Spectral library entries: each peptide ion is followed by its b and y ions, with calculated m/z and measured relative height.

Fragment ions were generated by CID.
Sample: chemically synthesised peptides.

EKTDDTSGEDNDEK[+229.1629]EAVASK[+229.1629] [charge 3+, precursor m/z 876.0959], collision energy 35
660.400, 999 = y(8)++
968.997, 889 = y(14)++
774.935, 859 = y(10)++
690.294, 539 = b(6)+
1078.417, 410 = b(10)+
997.437, 360 = b(16)++
595.879, 350 = y(7)++
1307.487, 340 = b(12)+
961.919, 280 = b(15)++
1046.971, 250 = b(17)++
832.449, 230 = y(11)++
1134.548, 230 = y(17)++
534.345, 180 = y(3)+
717.914, 180 = y(9)++
704.450, 170 = y(5)+
633.413, 160 = y(4)+
833.493, 150 = y(6)+
1082.490, 140 = b(18)++
834.348, 130 = b(8)+
463.308, 120 = y(2)+
963.390, 120 = b(9)+
376.276, 100 = y(1)+
897.397, 100 = b(14)++
925.481, 100 = y(13)++
1126.006, 100 = b(19)++
359.193, 70 = b(3)+
1190.751, 70 = y(7)+
777.326, 60 = b(7)+
1436.530, 60 = b(13)+
718.768, 50 = b(13)++
1019.521, 50 = y(15)++
1319.793, 40 = y(8)+
1249.119, 30 = y(19)++
317.210, 20 = y(4)++
345.651, 20 = b(6)++
589.246, 20 = b(5)+
1077.034, 20 = y(16)++
1192.460, 20 = b(11)+
1548.863, 20 = y(10)+
417.677, 10 = b(8)++
654.247, 10 = b(12)++
1434.820, 10 = y(9)+

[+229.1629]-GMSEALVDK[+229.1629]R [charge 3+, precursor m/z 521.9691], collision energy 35
266.692, 999 = y(2)++
1032.523, 400 = b(8)+
705.344, 370 = b(5)+
465.800, 240 = y(6)++
634.307, 170 = b(4)+
695.394, 170 = b(9)++
818.428, 90 = b(6)+
175.119, 50 = y(1)+
532.377, 50 = y(2)+
324.206, 30 = y(3)++
373.740, 30 = y(4)++
505.264, 30 = b(3)+
573.838, 30 = y(8)++
917.496, 30 = b(7)+
418.232, 20 = b(2)+
639.358, 20 = y(9)++
647.404, 20 = y(3)+
430.282, 10 = y(5)++
746.472, 10 = y(4)+

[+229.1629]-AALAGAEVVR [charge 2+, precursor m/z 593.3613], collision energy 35
813.467, 999 = b(7)+
814.478, 749 = y(8)+
373.256, 490 = y(3)+
885.515, 490 = y(9)+
701.394, 430 = y(7)+
485.328, 420 = b(3)+
912.535, 400 = b(8)+
372.244, 360 = b(2)+
556.366, 330 = b(4)+
684.424, 330 = b(6)+
613.387, 300 = b(5)+
1011.604, 270 = b(9)+
301.207, 260 = b(1)+
630.357, 250 = y(6)+
175.119, 130 = y(1)+
573.336, 70 = y(5)+
274.187, 30 = y(2)+
502.298, 20 = y(4)+

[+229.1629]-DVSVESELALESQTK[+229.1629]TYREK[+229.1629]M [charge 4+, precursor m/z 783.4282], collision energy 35
762.424, 999 = y(15)+++
930.008, 719 = y(11)++
1022.069, 549 = y(13)++
986.551, 480 = y(12)++
865.487, 440 = y(10)++
975.483, 370 = b(7)+
719.410, 260 = y(14)+++
759.409, 250 = b(5)+
1078.611, 210 = y(14)++
681.715, 200 = y(13)+++
577.327, 190 = y(10)+++
630.366, 170 = b(4)+
658.036, 140 = y(12)+++
757.942, 120 = y(8)++
821.971, 120 = y(9)++
531.298, 100 = b(3)+
1088.567, 100 = b(8)+
896.482, 90 = y(19)+++
1159.604, 90 = b(9)+
846.441, 80 = b(6)+
345.197, 70 = b(1)+
707.418, 60 = y(7)++
834.449, 60 = y(17)+++
620.341, 50 = y(11)+++
791.435, 50 = y(16)+++
867.472, 50 = y(18)+++
1186.648, 50 = y(16)++
444.266, 40 = b(2)+
507.316, 40 = y(2)+
832.451, 40 = b(18)+++
1143.132, 40 = y(15)++
636.359, 30 = y(3)+
875.466, 30 = b(19)+++
994.551, 30 = b(20)+++
1251.170, 30 = y(17)++
1401.731, 30 = b(11)+
478.265, 20 = y(5)++
792.460, 20 = y(4)+
955.523, 20 = y(5)+
1038.067, 20 = b(15)++
1056.571, 20 = y(6)+
1272.688, 20 = b(10)+
1300.704, 20 = y(18)++
548.317, 10 = y(9)+++

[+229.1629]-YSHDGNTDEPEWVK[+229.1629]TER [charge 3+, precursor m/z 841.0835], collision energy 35
701.880, 999 = y(9)++
895.450, 839 = y(13)++
637.359, 829 = y(8)++
1119.490, 559 = b(8)+
732.351, 539 = b(4)+
1174.066, 310 = b(16)++
524.311, 240 = y(6)++
1248.533, 220 = b(9)+
1273.710, 160 = y(8)+
1065.009, 140 = y(16)++
560.249, 100 = b(8)++
624.770, 100 = b(9)++
952.963, 100 = y(14)++
1021.492, 80 = y(15)++
1047.615, 80 = y(6)+
393.234, 70 = b(1)+
762.467, 70 = y(4)+
480.266, 60 = b(2)+
861.536, 60 = y(5)+
366.679, 50 = b(4)++
617.324, 50 = b(3)+
737.818, 50 = b(11)++
809.917, 50 = y(11)++
1402.753, 50 = y(9)+
789.373, 40 = b(5)+
1059.021, 40 = b(14)++
452.212, 30 = b(6)++
588.832, 30 = y(7)++
1004.464, 30 = b(7)+
1176.657, 30 = y(7)+
1474.628, 30 = b(11)+
405.209, 20 = y(3)+
431.271, 20 = y(5)++
502.735, 20 = b(7)++
759.393, 20 = y(10)++
903.416, 20 = b(6)+
1517.780, 20 = y(10)+
381.737, 10 = y(4)++
673.297, 10 = b(10)++
866.939, 10 = y(12)++
880.392, 10 = b(13)++

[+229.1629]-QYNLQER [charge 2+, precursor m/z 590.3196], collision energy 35
1005.520, 999 = b(6)+
635.335, 879 = b(3)+
822.410, 809 = y(6)+
876.478, 789 = b(5)+
748.419, 759 = b(4)+
358.229, 579 = b(1)+
521.292, 350 = b(2)+
659.347, 250 = y(5)+
330.177, 240 = y(5)++
175.119, 170 = y(1)+
545.304, 150 = y(4)+
304.162, 90 = y(2)+
432.220, 80 = y(3)+

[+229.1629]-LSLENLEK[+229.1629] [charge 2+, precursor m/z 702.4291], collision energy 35
1061.604, 999 = y(7)+
376.276, 679 = y(1)+
672.413, 619 = b(4)+
1028.583, 599 = b(7)+
732.445, 579 = y(4)+
861.488, 509 = y(5)+
505.318, 460 = y(2)+
343.254, 360 = b(1)+
430.286, 350 = b(2)+
899.540, 330 = b(6)+
974.572, 310 = y(6)+
786.456, 290 = b(5)+
543.370, 270 = b(3)+
618.402, 270 = y(3)+
487.790, 70 = y(6)++
431.248, 60 = y(5)++

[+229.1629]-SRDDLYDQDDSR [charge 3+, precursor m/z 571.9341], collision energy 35
726.826, 999 = b(10)++
547.769, 290 = b(7)++
262.151, 250 = y(2)+
352.182, 170 = b(4)++
669.312, 110 = b(9)++
620.263, 70 = y(5)+
1011.438, 40 = y(8)+
294.669, 30 = b(3)++
377.178, 30 = y(3)+
621.249, 30 = y(10)++
770.342, 30 = b(11)++
490.256, 20 = b(6)++
703.357, 20 = b(4)+
735.290, 20 = y(6)+
175.119, 10 = y(1)+
246.606, 10 = y(4)++
408.724, 10 = b(5)++
588.330, 10 = b(3)+
898.354, 10 = y(7)+